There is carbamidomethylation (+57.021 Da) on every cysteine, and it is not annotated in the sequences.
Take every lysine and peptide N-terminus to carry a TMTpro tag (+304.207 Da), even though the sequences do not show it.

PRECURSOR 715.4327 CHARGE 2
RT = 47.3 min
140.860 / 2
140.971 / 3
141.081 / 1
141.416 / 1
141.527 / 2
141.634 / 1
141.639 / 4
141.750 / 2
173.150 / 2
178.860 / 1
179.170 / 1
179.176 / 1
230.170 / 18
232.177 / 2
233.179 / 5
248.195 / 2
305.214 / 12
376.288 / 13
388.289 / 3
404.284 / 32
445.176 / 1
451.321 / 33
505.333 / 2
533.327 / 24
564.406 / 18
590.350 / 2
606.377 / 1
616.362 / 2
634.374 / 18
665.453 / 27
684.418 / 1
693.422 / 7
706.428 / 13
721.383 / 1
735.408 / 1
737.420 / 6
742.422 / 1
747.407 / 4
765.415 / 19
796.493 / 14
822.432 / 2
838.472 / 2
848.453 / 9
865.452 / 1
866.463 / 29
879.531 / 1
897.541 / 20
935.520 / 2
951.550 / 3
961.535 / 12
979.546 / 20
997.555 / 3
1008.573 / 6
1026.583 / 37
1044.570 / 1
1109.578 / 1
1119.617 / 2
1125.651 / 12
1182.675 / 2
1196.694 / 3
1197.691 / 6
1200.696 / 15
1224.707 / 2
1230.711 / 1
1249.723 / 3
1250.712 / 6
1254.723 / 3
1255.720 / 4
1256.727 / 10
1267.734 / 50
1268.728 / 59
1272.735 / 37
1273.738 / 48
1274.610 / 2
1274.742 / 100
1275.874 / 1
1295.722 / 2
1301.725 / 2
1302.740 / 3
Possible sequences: {"VETMTLK": "99%"}
Elemental formula: C51[13C]14H114N10[15N]4O18S | Calculated monoisotopic mass: 1428.8507 Da | Explained intensity: 45% | Bond coverage: 6 of 6 | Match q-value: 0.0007 | Protein match: Syndecan-2 (Sdc2, P43407) | Position in protein: 87-93 | Protein's organism: Mus musculus | Observed mass: 1428.851 Da
Fragment annotation:
305.214 → intact tag
376.288 → a_1
404.284 → b_1
451.321 → y_1
505.333 → a_2
533.327 → b_2
564.406 → y_2
606.377 → a_3
616.362 → b_3-H2O
634.374 → b_3
665.453 → y_3
706.428 → p-H2O++
737.420 → a_4
747.407 → b_4-H2O
765.415 → b_4
796.493 → y_4
838.472 → a_5
848.453 → b_5-H2O
866.463 → b_5
879.531 → y_5-H2O
897.541 → y_5
951.550 → a_6
961.535 → b_6-H2O
979.546 → b_6
1008.573 → y_6-H2O
1026.583 → y_6

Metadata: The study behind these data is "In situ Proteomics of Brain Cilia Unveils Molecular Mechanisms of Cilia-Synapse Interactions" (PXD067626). In terms of species, the sample is from Mus musculus. Sample conditions: extract: streptavidin-enriched biotinylated proteins; fraction: fraction 7. Proteolysis was carried out with trypsin. Method used for fragmentation: HCD.